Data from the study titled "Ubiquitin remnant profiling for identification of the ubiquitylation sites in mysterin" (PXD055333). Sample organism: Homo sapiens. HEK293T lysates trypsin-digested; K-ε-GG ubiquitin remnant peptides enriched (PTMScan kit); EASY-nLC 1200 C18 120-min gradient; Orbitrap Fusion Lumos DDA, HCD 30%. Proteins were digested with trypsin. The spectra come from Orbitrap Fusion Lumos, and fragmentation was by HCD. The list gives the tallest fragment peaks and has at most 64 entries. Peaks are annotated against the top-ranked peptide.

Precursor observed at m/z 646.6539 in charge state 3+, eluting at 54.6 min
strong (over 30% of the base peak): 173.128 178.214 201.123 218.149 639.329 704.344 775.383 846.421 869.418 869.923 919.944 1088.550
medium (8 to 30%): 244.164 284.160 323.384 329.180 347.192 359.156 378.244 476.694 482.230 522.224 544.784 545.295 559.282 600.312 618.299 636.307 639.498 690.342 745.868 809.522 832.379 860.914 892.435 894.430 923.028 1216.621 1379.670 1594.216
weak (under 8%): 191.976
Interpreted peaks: 218.15 -> y2 +AK; 347.19 -> y3 +E; 704.34 -> y6 +EEV; 775.38 -> y7 +A; 846.42 -> y8 +A; 1088.55 -> y9 +K(gg); 544.78 -> y9²⁺; 1216.62 -> y10 +Q; 1379.67 -> y11 +Y; 690.34 -> y11²⁺; 869.42 -> y14²⁺ +TEQ; 919.94 -> y15²⁺ +T; 201.12 -> b2 +VT; 860.91 -> b14²⁺; 329.18 -> y3-H2O; 745.87 -> y12-NH3²⁺; 284.16 -> b3-H2O; 832.38 -> b7-H2O; 173.13 -> a2; 359.16 -> internal TEQ; 869.92 -> y14²⁺ iso1
Candidate sequences: {"VTTEQYQK(gg)AAEEVEAK": 0.99}
Mods: a diglycine remnant of ubiquitin on K8 | Formula: C82H132N22O32 | Calculated monoisotopic mass: 1936.9378 Da | Precursor mass error: +1.1 ppm | Matched intensity: 63% | Cleavages seen: 10 of 15 | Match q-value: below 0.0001 | From protein: MICOS complex subunit MIC19 (CHCHD3, Q9NX63) | Measured neutral mass: 1936.940 Da | Order taken from the database: T3-Q5, E11-V13, A15-K16